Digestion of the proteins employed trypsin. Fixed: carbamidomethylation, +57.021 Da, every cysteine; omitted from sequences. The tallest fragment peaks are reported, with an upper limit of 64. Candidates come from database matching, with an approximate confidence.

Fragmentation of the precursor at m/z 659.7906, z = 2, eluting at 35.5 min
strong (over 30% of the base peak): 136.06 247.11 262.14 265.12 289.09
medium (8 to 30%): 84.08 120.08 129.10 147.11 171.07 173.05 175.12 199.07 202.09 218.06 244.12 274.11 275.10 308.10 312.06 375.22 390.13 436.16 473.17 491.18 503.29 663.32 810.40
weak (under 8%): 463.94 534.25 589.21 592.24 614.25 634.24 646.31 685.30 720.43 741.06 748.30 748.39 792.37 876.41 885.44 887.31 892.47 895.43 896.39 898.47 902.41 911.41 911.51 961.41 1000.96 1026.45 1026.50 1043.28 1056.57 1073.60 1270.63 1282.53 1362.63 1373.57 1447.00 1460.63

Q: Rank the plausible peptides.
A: EYDTFCGAIDK
Confidence: confident

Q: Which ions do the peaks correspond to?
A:
84.08 K-17 immonium
129.10 y1-18
147.11 y1
244.12 y2-18
262.14 y2
265.12 a2
275.10 b2-18
289.09 internal CGA
375.22 y3
390.13 b3-18
436.16 internal FCGA
491.18 b4-18
503.29 y5
646.31 y6-17
663.32 y6
792.37 y7-18
810.40 y7
911.41 y8
1026.45 y9

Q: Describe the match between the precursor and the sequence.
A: Computed m/z 659.7846, giving +9.0 ppm error.

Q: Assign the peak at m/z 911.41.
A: m/z 911.41 is y8: the last 8 residues (TFCGAIDK), charge 1+.

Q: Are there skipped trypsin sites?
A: None.